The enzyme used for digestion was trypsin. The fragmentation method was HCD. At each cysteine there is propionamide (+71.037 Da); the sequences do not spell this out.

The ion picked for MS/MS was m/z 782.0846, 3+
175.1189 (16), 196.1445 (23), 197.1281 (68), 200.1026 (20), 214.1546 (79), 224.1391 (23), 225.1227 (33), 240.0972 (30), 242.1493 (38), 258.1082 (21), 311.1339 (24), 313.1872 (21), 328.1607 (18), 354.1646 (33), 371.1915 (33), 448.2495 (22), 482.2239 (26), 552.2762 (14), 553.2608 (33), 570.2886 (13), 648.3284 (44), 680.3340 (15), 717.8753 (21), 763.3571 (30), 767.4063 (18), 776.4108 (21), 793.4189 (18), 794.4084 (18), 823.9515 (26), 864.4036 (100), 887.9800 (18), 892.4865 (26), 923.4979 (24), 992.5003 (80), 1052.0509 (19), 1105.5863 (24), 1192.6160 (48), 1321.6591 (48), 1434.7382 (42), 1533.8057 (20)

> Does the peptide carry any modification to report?
No modifications to list.

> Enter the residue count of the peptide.
21 residues long.

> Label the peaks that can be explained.
- y1, 175.1189
- internal-QA, 200.1026
- a2, 214.1546
- b2-18, 224.1391
- b2-17, 225.1227
- internal-EQ-18, 240.0972
- b2, 242.1493
- internal-EQ, 258.1082
- internal-AQL, 313.1872
- internal-QAQ, 328.1607
- b3-17, 354.1646
- b3, 371.1915
- y4, 448.2495
- b4-17, 482.2239
- b5-18, 552.2762
- b5-17, 553.2608
- b5, 570.2886
- y6, 648.3284
- b6-18, 680.3340
- y13^2, 717.8753
- y7, 763.3571
- y14^2, 767.4063
- prec-17^3, 776.4108
- b7-18, 793.4189
- b7-17, 794.4084
- y15^2, 823.9515
- y8, 864.4036
- y16^2, 887.9800
- b8-18, 892.4865
- y17^2, 923.4979
- y9, 992.5003
- y19^2, 1052.0509
- y10, 1105.5863
- y11, 1192.6160
- y12, 1321.6591
- y13, 1434.7382
- y14, 1533.8057

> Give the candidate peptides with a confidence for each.
QLEQAQLVIESIKTDAETTAR
Reliability: confident

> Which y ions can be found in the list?
y1, y4, y6, y7, y8, y9, y10, y11, y12, y13, y14, y15, y16, y17 and y19.